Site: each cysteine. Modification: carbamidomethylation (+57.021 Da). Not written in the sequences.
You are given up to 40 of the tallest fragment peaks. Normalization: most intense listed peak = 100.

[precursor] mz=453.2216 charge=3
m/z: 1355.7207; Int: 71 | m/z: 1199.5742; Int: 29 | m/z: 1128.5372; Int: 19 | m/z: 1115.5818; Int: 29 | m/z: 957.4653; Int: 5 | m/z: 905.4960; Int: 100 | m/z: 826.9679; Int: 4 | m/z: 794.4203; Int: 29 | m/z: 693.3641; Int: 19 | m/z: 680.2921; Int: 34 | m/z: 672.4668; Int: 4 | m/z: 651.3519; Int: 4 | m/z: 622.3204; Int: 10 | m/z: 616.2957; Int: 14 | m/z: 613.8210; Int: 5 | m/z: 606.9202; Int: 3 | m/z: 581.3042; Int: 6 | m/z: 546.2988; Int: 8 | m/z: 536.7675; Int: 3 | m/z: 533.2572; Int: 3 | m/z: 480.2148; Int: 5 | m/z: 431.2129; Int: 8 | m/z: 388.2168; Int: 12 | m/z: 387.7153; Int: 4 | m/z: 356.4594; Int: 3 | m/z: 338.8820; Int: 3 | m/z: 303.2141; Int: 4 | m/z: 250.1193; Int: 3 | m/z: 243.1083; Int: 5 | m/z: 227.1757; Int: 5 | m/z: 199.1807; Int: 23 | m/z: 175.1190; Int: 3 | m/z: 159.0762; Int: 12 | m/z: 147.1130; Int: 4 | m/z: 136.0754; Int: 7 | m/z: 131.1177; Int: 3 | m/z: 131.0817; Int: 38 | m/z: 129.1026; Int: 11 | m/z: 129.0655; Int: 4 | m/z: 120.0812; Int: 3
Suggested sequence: SAAGNYTFNERK [0.99]
Mods: none; Chemical formula: C58H88N18O20; Theoretical neutral mass: 1356.6422 Da; Precursor error: +0.5 ppm; Backbone bonds with an ion: 8 of 11; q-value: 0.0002; Observed mass: 1356.643 Da; Order not shown by the fragments: S1-A2, G4-N5, N9-E10
Identified fragments: 120.0812 imm(F) | 129.1026 y_1-18 | 131.0817 a_2 | 136.0754 imm(Y) | 147.1130 y_1 | 159.0762 b_2 | 243.1083 internal-AGN | 303.2141 y_2 | 546.2988 y_4 | 693.3641 y_5 | 794.4203 y_6 | 957.4653 y_7 | 1128.5372 y_9 | 1199.5742 y_10

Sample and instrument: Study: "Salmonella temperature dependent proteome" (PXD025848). The biological source of the sample is Salmonella enterica subsp. enterica serovar Typhimurium str. 14028S. The sample: strain: 14028s (NCTC 12023); genotype: wild type; material: whole cell lysate; treatment: growth temperature 20 °C; medium: LB medium. Digestion enzyme: trypsin. These spectra were measured on Q Exactive.